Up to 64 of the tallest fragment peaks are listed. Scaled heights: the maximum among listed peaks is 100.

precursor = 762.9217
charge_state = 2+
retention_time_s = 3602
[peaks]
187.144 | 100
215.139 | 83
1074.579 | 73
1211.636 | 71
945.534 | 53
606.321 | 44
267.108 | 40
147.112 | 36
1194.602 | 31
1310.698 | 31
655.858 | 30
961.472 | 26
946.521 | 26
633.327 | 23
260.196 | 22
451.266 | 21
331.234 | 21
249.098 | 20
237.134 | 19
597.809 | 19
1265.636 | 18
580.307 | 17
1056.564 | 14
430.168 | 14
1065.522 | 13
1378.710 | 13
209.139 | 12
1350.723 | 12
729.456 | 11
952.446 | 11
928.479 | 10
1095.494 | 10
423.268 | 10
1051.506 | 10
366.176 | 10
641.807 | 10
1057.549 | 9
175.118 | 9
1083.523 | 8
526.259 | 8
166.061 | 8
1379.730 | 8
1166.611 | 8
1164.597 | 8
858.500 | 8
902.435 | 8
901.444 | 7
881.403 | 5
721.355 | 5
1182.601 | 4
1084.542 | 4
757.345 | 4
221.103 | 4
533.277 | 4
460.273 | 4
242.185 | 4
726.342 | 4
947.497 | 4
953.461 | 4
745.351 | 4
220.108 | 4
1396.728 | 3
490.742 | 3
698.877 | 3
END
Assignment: TIVHESERLEALK
How sure: very high, 99%
Elemental formula: C66H113N19O22 | Calculated monoisotopic mass: 1523.8308 Da | Precursor mass error: -1.3 ppm | Matched intensity: 77% | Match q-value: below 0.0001 | Protein: COP9 signalosome complex subunit 4 (COPS4, Q9BT78) | Location: 215-227 | Observed mass: 1523.829 Da | Residues whose order the peaks leave open: T1-I2, R8-L9
Marked peaks: y1 (147.11); y2 (260.20); y3 (331.23); y4 (460.27); y6 (729.46); y7 (858.50); y8 (945.53); y9 (1074.58); y10 (1211.64); y10++ (606.32); y11 (1310.70); y11++ (655.86); b2 (215.14); b4 (451.27); b5 (580.31); b10 (1194.60); b10++ (597.81); b11 (1265.64); b11++ (633.33); b12 (1378.71); y2-H2O (242.19); y9-H2O (1056.56); y9-NH3 (1057.55); a2 (187.14); a4 (423.27); a10 (1166.61); int VH-CO (209.14); int VH (237.13); int HE-H2O (249.10); int HE (267.11); int VHE (366.18)

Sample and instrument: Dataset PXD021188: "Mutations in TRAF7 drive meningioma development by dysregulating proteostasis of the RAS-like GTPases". Organism of origin: Homo sapiens. Proteins were subjected to digestion with trypsin. Acquired on Q Exactive HF.